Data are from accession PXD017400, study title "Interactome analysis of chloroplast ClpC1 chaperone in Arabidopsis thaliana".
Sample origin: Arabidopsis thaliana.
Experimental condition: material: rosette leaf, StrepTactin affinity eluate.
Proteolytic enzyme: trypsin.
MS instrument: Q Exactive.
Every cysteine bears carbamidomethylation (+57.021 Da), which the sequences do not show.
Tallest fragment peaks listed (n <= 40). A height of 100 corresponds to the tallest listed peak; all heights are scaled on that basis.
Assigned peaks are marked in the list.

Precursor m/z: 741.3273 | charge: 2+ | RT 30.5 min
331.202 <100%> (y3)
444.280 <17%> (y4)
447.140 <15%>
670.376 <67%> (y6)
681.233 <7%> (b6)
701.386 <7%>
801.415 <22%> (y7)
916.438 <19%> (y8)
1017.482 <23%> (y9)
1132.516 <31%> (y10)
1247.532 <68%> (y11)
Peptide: SFDDTDMPEIPSK
Assignment confidence: 99%
Mods: none | Matched intensity: 94% | Bond coverage: 8 of 12 | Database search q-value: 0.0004 | Precursor neutral mass: 1480.640 Da